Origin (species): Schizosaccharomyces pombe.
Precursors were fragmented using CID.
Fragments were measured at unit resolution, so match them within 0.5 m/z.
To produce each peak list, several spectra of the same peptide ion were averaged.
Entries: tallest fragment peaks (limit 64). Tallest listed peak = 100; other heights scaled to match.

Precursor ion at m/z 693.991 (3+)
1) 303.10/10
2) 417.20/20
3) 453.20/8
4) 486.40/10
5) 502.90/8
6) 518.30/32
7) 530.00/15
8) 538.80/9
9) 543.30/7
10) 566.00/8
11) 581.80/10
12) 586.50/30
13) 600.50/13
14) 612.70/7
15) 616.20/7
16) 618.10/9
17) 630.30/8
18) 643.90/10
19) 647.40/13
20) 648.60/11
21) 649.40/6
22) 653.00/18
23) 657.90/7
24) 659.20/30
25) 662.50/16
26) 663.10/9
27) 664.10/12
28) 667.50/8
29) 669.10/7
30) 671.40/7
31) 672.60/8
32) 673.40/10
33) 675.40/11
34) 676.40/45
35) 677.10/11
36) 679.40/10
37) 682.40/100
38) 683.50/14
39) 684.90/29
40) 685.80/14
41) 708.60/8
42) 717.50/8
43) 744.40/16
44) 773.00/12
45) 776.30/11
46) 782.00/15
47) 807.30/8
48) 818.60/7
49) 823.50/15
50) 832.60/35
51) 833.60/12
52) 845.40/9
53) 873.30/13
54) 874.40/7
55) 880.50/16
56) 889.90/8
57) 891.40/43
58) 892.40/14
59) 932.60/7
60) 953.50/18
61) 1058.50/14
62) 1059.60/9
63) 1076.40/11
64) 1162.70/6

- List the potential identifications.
  NPLQYQTSGSLDEETNQR (99%)

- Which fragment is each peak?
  {"303.10": "y_2 +QR", "417.20": "y_3 +N", "518.30": "y_4 +T", "647.40": "y_5 +E", "776.30": "y_6 +E", "891.40": "y_7 +D", "502.90": "y_8++ +L", "669.10": "y_12++", "453.20": "b_4", "616.20": "b_5 +Y", "744.40": "b_6 +Q", "845.40": "b_7 +T", "932.60": "b_8 +S", "1076.40": "b_10 +GS", "538.80": "b_10++", "653.00": "b_12++ +LD", "717.50": "b_13++ +E", "782.00": "b_14++ +E", "832.60": "b_15++ +T", "953.50": "b_17++ +NQ", "630.30": "y_5-NH3", "486.40": "b_9-H2O++", "1058.50": "b_10-H2O", "530.00": "b_10-H2O++", "586.50": "b_11-H2O++", "643.90": "b_12-H2O++", "708.60": "b_13-H2O++", "773.00": "b_14-H2O++", "823.50": "b_15-H2O++", "880.50": "b_16-H2O++", "892.40": "y_7 13C", "1059.60": "b_10-H2O 13C"}